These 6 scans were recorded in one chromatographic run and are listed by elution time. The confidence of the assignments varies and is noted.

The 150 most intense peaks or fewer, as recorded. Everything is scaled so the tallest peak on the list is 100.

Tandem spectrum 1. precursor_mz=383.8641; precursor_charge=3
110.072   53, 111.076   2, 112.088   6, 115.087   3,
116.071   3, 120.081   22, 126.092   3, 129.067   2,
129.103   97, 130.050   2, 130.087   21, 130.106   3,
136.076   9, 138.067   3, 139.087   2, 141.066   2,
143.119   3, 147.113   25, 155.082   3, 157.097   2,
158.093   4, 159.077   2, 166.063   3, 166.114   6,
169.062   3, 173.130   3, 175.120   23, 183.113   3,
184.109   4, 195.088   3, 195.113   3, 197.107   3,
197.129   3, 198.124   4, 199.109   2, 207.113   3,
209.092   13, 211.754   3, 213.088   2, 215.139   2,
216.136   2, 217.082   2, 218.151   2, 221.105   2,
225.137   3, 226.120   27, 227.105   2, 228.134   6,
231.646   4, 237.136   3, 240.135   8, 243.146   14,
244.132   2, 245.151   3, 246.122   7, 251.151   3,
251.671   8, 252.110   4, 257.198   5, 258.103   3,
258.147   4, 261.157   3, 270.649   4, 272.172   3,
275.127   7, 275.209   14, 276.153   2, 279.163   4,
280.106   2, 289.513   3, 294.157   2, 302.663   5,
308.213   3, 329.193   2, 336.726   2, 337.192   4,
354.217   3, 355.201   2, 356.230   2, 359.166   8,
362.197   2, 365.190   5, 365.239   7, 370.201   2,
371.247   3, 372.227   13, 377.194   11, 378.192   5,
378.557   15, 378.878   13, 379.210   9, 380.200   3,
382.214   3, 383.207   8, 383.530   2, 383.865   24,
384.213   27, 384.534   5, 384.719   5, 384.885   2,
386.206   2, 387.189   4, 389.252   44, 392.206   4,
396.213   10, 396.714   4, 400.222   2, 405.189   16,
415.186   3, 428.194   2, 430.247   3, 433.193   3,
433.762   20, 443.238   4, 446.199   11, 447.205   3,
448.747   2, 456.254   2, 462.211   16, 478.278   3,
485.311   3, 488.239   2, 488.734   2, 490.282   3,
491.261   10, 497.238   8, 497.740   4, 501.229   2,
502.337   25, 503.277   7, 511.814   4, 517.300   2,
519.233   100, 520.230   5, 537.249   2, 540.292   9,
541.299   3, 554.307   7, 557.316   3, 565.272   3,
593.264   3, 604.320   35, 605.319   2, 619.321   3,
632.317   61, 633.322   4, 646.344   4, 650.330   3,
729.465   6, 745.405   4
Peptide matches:
* RSDSFPERR (confidence 0.70)
Marked peaks: 112.088 = immonium R-NH3 | 120.081 = immonium F | 158.093 = y(1)-NH3 | 166.114 = y(2)++ | 175.120 = y(1) | 270.649 = y(4)-NH3++ | 279.163 = y(4)++ | 359.166 = b(3) | 378.192 = parent-NH3+++ | 383.865 = parent+++ | 396.213 = y(6)++ | 396.714 = y(6)++ iso1 | 428.194 = b(4)-H2O | 443.238 = y(3)-NH3 | 446.199 = b(4) | 447.205 = b(4) iso1 | 488.239 = b(8)++ | 488.734 = y(8)-NH3++ | 497.238 = y(8)++ | 497.740 = y(8)++ iso1 | 540.292 = y(4)-NH3 | 541.299 = y(4)-NH3 iso1 | 557.316 = y(4) | 565.272 = a(5) | 593.264 = b(5)

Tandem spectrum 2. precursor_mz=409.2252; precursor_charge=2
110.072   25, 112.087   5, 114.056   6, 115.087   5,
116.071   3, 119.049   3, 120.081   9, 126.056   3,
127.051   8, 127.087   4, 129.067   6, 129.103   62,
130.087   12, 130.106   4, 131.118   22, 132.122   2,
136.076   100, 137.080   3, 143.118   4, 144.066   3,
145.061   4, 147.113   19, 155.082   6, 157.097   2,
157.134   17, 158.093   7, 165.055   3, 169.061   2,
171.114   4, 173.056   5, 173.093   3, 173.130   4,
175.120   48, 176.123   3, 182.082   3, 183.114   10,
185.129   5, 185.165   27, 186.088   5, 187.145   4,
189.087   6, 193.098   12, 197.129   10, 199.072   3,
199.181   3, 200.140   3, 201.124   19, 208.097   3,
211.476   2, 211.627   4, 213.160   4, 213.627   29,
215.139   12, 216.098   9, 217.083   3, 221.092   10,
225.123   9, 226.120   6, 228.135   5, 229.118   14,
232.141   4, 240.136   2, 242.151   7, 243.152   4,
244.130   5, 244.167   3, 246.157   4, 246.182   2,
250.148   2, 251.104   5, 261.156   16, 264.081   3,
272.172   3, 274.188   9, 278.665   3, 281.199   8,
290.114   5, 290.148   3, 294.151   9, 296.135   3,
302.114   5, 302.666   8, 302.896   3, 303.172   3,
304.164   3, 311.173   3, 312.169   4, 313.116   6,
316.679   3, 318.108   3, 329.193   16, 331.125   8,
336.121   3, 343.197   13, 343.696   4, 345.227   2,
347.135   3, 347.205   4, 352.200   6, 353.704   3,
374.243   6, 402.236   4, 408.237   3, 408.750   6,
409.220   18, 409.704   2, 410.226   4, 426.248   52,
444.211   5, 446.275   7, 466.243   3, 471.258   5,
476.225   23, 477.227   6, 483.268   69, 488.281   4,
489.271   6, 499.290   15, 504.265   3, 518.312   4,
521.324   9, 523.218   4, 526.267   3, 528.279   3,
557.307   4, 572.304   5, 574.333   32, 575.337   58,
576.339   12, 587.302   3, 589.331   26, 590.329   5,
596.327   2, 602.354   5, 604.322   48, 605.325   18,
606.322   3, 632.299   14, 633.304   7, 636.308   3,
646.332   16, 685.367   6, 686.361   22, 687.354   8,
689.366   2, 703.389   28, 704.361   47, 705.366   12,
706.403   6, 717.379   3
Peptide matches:
* IDTNLNK (confidence 0.90)
Bond coverage: 6 of 6
Protein's organism: Homo sapiens
Marked peaks: 129.103 = y(1)-H2O | 130.087 = y(1)-NH3 | 130.106 = y(1)-H2O iso1 | 147.113 = y(1) | 201.124 = a(2) | 229.118 = b(2) | 244.130 = y(2)-NH3 | 261.156 = y(2) | 374.243 = y(3) | 444.211 = b(4) | 471.258 = y(4)-NH3 | 488.281 = y(4) | 572.304 = y(5)-NH3 | 589.331 = y(5) | 590.329 = y(5) iso1 | 704.361 = y(6) | 705.366 = y(6) iso1

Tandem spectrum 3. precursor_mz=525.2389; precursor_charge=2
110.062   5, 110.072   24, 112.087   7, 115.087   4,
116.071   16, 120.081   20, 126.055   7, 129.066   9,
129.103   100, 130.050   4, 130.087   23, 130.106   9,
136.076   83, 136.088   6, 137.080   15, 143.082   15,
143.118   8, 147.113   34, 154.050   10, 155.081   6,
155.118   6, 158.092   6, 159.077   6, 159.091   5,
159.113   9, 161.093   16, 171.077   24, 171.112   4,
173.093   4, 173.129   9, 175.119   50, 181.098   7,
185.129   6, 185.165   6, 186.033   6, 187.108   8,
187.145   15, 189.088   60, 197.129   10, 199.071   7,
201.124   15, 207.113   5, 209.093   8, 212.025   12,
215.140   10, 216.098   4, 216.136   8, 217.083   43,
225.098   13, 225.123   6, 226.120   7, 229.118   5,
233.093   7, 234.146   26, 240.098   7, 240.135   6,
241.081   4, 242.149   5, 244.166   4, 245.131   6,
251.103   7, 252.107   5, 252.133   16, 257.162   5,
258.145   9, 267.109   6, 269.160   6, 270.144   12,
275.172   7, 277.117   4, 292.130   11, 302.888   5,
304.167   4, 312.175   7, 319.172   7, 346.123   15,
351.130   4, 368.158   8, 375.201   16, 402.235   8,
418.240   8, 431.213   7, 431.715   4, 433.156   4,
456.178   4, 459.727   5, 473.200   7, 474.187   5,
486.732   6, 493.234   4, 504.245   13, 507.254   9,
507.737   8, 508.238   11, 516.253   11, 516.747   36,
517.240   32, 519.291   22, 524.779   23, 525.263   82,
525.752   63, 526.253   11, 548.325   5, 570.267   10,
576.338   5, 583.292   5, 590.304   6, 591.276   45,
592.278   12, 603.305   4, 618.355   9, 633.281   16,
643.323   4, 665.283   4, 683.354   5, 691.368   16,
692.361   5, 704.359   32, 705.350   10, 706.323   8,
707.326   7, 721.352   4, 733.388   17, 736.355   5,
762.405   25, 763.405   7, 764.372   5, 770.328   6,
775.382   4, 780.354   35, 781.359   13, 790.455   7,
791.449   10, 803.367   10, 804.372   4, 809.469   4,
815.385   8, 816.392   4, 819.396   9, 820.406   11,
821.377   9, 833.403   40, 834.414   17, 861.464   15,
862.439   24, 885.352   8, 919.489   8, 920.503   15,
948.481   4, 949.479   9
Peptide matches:
* SEELSEAER (confidence 0.85)
Bond coverage: 7 of 8
Protein's organism: Homo sapiens
Marked peaks: 112.087 = immonium R-NH3 | 158.092 = y(1)-NH3 | 175.119 = y(1) | 189.088 = a(2) | 199.071 = b(2)-H2O | 217.083 = b(2) | 304.167 = y(2) | 346.123 = b(3) | 375.201 = y(3) | 504.245 = y(4) | 591.276 = y(5) | 592.278 = y(5) iso1 | 704.359 = y(6) | 815.385 = y(7)-H2O | 816.392 = y(7)-H2O iso1 | 833.403 = y(7) | 834.414 = y(7) iso1

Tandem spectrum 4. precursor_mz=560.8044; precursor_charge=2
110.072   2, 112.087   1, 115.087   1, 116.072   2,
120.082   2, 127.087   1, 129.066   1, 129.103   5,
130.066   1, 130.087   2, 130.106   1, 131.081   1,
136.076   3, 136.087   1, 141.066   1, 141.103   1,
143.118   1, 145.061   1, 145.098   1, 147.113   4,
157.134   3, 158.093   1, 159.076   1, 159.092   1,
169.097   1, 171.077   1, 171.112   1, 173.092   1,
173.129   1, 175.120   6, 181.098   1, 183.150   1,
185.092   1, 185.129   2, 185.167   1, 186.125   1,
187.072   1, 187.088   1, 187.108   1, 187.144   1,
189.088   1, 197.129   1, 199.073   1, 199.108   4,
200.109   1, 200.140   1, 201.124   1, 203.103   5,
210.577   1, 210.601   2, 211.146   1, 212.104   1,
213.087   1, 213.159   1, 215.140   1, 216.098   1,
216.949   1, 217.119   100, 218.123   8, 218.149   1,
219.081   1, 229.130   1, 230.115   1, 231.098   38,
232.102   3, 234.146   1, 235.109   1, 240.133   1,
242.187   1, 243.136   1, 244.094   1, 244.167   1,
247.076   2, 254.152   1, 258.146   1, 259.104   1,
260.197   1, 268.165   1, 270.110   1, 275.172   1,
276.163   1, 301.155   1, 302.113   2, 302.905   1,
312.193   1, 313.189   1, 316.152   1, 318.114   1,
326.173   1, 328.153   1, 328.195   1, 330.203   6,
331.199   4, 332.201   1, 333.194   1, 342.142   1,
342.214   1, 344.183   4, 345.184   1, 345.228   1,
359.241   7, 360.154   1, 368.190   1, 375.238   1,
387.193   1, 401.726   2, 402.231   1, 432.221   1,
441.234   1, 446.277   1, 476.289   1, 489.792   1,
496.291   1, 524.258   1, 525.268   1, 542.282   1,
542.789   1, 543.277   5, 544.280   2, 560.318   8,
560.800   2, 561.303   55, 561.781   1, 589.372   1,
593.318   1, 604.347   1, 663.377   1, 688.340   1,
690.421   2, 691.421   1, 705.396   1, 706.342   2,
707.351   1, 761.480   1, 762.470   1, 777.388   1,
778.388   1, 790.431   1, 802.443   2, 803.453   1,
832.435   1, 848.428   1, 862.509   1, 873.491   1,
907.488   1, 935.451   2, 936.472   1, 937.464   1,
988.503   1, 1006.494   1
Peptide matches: unknown

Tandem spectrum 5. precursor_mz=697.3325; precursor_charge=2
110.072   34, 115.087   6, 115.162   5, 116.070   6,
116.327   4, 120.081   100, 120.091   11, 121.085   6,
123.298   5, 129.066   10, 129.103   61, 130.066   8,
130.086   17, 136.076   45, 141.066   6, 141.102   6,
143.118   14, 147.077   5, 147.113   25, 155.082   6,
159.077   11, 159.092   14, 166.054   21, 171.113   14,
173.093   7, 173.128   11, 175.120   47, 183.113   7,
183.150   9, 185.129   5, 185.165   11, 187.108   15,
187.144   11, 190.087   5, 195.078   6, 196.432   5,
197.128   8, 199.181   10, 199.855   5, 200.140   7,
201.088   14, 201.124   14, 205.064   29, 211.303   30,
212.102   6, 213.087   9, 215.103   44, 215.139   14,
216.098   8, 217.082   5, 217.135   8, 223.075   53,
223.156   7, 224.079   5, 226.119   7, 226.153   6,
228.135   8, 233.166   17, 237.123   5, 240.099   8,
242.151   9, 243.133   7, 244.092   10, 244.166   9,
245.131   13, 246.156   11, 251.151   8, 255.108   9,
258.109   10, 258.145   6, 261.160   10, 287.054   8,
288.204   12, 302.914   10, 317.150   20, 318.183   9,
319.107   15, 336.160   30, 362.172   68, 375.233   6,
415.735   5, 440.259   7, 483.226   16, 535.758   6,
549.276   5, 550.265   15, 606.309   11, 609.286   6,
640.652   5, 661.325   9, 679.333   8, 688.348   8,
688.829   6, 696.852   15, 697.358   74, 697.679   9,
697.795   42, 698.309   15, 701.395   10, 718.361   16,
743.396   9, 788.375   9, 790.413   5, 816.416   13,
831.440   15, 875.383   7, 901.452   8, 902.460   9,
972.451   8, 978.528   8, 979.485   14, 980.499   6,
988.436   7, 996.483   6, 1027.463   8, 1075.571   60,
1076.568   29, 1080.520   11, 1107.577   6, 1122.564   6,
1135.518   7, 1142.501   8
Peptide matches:
* M(ox)GNPFLTQWQR (confidence 0.50)
Marked peaks: 120.081 = immonium F | 121.085 = immonium F iso1 | 141.066 = b(2)-CH4SO | 159.092 = immonium W | 175.120 = y(1) | 205.064 = b(2) | 255.108 = b(3)-CH4SO | 319.107 = b(3) | 688.829 = parent-NH3++ | 718.361 = y(5) | 831.440 = y(6) | 978.528 = y(7) | 1075.571 = y(8) | 1076.568 = y(8) iso1

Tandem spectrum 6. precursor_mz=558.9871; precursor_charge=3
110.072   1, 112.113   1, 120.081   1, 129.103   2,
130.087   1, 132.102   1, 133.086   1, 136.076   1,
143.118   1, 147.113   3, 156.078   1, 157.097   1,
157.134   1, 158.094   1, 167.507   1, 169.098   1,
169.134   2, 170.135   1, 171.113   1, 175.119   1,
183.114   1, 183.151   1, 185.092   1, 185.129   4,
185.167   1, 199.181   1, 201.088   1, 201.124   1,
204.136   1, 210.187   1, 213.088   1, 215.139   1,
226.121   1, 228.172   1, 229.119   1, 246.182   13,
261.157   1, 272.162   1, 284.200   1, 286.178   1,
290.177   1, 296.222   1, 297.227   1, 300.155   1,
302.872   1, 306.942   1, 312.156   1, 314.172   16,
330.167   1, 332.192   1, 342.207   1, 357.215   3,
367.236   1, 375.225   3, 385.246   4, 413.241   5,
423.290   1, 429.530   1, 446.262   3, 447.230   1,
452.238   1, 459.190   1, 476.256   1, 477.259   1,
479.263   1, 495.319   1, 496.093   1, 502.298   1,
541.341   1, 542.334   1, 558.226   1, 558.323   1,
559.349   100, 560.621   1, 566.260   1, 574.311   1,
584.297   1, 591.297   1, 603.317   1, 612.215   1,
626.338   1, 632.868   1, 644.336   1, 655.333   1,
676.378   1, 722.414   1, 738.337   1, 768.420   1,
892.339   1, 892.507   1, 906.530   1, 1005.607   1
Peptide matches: none found

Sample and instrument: Sample: Homo sapiens. Digest: trypsin. Spectra were acquired on Orbitrap Fusion Lumos.